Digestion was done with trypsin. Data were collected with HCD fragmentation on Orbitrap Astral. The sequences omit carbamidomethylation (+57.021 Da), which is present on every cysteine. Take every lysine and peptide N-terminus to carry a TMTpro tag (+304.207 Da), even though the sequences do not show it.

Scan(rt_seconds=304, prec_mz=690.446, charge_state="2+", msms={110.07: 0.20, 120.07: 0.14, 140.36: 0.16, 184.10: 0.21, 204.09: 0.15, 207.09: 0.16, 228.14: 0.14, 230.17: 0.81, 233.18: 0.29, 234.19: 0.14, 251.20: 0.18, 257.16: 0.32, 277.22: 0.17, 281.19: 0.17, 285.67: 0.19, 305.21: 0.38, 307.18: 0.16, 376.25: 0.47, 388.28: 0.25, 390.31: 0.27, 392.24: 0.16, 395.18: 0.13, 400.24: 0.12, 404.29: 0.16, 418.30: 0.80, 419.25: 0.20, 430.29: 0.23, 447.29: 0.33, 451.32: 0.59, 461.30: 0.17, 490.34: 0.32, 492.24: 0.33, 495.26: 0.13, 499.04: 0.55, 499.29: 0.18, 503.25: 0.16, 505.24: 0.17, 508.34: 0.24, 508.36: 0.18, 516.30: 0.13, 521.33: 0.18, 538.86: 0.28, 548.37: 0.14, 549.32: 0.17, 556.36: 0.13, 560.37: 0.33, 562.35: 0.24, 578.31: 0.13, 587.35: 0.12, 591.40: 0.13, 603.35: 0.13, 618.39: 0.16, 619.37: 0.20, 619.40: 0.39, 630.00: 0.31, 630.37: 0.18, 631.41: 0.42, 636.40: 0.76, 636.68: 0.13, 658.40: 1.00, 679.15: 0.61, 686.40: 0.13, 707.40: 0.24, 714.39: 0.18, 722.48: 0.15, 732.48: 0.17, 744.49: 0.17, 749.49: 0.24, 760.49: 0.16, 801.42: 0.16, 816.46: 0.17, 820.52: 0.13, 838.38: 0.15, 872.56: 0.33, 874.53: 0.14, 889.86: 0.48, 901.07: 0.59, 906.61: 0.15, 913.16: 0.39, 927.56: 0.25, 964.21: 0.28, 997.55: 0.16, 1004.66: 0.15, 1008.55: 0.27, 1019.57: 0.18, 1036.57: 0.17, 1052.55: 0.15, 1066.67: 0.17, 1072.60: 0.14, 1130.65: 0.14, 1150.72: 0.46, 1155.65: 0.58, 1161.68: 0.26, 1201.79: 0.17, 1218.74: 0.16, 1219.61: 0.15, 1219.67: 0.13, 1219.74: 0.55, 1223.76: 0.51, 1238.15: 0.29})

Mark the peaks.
{"636.40": "y3", "451.32": "y1", "376.25": "b1", "631.41": "b4", "560.37": "b3", "872.56": "b6", "447.29": "b2", "749.49": "y4", "508.34": "y2", "619.37": "y3-NH3", "744.49": "b5", "1004.66": "y7", "820.52": "y5"}

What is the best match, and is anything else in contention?
AALAIQGK
Assignment confidence: confident, 99%
Lower-ranked matches: none found

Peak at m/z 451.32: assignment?
The annotation at m/z 451.32 is y1, which stands for the last residue (K), charge 1+.

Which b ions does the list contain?
b1, b2, b3, b4, b5 and b6.

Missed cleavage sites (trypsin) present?
None present.

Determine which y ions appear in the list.
y1, y2, y3, y4, y5 and y7.